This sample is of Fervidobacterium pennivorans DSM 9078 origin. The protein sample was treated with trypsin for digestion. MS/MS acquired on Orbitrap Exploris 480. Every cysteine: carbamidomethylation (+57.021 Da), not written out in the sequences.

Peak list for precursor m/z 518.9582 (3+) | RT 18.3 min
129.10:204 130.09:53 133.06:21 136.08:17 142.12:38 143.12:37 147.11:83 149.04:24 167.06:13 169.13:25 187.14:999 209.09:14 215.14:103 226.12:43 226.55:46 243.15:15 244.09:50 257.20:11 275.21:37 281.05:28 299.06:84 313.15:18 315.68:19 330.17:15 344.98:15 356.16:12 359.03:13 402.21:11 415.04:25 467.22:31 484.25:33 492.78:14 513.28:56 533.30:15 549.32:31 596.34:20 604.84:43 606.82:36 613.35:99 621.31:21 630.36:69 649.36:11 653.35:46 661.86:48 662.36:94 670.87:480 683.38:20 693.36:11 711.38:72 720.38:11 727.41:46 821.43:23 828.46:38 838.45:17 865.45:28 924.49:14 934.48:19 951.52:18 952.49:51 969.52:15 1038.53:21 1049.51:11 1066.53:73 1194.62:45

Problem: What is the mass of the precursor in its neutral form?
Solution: 1553.853 Da, from (m/z − 1.00728) × 3.

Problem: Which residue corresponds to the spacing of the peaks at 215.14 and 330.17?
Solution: That is a gap of 115.03, so it matches aspartate (D) (residue mass 115.03).

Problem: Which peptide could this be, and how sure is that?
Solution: TIDQLRPTPGSNKK (0.99)

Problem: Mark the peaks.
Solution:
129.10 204 y1-H2O
130.09 53 y1-NH3
133.06 21 unknown
136.08 17 unknown
142.12 38 unknown
143.12 37 unknown
147.11 83 y1
149.04 24 unknown
167.06 13 unknown
169.13 25 unknown
187.14 999 a2
209.09 14 unknown
215.14 103 b2
226.12 43 unknown
226.55 46 unknown
243.15 15 internal NK
244.09 50 internal DQ
257.20 11 y2-H2O
275.21 37 y2
281.05 28 unknown
299.06 84 unknown
313.15 18 unknown
315.68 19 y6++
330.17 15 b3
344.98 15 unknown
356.16 12 internal PGSN
359.03 13 unknown
402.21 11 unknown
415.04 25 unknown
467.22 31 unknown
484.25 33 internal PGSNK
492.78 14 y9++
513.28 56 precursor-NH3+++
533.30 15 y5
549.32 31 y10++
596.34 20 unknown
604.84 43 y11-NH3++
606.82 36 unknown
613.35 99 y11++
621.31 21 unknown
630.36 69 y6
649.36 11 unknown
653.35 46 unknown
661.86 48 y12-H2O++
662.36 94 y12-NH3++
670.87 480 y12++
683.38 20 unknown
693.36 11 unknown
711.38 72 unknown
720.38 11 unknown
727.41 46 b6
821.43 23 unknown
828.46 38 y8
838.45 17 unknown
865.45 28 unknown
924.49 14 unknown
934.48 19 unknown
951.52 18 unknown
952.49 51 unknown
969.52 15 unknown
1038.53 21 unknown
1049.51 11 unknown
1066.53 73 unknown
1194.62 45 unknown

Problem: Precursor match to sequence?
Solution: That is an error of +0.1 ppm, since the calculated m/z is 518.9581.

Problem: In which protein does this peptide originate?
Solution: Large ribosomal subunit protein uL15 (rplO, H9UD78), residues 6 to 19.

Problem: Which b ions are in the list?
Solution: b2, b3 and b6.

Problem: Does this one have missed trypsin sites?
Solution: 1 missed: after K13.